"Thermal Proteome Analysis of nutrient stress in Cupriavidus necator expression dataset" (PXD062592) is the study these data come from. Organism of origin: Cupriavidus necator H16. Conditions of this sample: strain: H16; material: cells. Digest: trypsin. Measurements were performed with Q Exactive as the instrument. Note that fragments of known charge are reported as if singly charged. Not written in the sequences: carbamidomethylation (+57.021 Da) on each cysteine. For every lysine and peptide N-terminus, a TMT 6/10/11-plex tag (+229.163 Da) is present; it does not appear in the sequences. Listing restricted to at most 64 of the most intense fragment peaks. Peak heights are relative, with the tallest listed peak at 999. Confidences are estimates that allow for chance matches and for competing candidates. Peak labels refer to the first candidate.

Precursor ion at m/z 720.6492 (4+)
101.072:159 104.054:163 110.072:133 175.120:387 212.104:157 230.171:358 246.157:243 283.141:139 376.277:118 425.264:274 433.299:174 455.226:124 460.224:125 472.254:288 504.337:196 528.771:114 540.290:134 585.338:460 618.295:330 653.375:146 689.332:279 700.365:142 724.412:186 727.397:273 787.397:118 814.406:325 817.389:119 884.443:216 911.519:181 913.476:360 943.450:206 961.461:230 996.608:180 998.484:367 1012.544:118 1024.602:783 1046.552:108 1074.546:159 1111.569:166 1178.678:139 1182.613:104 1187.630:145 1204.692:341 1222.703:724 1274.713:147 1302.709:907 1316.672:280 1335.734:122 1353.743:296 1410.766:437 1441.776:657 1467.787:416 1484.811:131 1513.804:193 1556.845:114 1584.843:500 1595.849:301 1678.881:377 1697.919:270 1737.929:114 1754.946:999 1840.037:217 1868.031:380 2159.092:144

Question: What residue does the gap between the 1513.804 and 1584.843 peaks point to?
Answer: That is a gap of 71.039, so it matches alanine (A) (residue mass 71.037).

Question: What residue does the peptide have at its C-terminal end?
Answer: It is arginine (R).

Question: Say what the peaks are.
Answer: {"y1 +R": 175.120, "y2 +A": 246.157, "y4 +PE": 472.254, "y5 +L": 585.338, "y6 +D": 700.365, "y7 +N": 814.406, "y8 +V": 913.476, "y9 +V": 1012.544, "b2 +DD": 460.224, "b4 +SA": 618.295, "b5 +A": 689.332, "b6 +Q": 817.389, "b9 +AGK": 1302.709, "b11 +PN": 1513.804, "b12 +A": 1584.843, "b13 +L": 1697.919, "b14 +G": 1754.946, "b15 +L": 1868.031, "y4-NH3": 455.226, "b14-NH3": 1737.929, "a9": 1274.713, "a12": 1556.845, "a15": 1840.037, "internal PNA": 283.141, "Q immonium": 101.072, "cleaved tag": 230.171}

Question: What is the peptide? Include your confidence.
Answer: DDSAAQAGKPNALGLVVNDLPEAR (prob. 99%)

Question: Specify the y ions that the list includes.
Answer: y1, y2, y4, y5, y6, y7, y8 and y9.

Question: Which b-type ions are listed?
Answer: b2, b4, b5, b6, b9, b11, b12, b13, b14 and b15.